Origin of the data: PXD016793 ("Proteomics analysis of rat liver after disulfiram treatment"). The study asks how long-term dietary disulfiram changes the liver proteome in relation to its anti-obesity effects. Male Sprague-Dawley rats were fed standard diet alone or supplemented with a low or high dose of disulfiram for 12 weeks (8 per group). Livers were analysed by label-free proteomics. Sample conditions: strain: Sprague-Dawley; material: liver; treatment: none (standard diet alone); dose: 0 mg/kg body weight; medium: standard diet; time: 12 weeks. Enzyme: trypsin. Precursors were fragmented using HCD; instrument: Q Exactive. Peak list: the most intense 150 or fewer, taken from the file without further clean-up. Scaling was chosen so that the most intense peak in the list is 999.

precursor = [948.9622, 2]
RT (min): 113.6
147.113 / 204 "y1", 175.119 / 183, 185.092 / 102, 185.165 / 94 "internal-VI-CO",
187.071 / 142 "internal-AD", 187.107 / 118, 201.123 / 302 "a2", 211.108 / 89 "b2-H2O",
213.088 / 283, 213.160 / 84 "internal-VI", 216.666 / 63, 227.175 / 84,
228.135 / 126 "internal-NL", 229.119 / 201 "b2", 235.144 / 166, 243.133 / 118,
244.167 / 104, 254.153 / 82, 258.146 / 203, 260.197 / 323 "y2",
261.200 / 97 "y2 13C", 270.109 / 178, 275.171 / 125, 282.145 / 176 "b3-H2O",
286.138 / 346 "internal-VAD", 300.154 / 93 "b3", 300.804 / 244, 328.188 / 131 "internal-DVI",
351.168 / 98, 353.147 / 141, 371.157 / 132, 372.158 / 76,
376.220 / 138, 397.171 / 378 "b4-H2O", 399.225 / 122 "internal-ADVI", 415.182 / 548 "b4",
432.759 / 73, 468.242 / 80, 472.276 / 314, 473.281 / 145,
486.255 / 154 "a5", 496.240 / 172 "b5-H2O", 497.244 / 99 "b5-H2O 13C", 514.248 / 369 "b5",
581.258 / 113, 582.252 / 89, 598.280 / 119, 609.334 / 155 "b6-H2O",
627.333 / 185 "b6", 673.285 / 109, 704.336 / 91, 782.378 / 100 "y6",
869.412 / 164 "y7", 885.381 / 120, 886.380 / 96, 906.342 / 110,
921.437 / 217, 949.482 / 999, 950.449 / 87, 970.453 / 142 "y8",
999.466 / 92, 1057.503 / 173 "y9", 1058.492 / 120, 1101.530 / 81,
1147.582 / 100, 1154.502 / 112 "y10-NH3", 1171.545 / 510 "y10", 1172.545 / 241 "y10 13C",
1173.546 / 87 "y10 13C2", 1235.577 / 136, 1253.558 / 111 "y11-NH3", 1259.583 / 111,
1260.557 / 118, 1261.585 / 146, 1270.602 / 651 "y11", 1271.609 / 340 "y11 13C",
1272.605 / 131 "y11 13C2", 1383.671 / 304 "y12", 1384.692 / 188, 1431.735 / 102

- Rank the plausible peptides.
  EVADVIVNSTSC(cam)TFNLK, probable

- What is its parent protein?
  Poly [ADP-ribose] polymerase (Parp14, F1LZ05), residues 1226 to 1242; the same sequence is also encoded elsewhere (other genes: 1).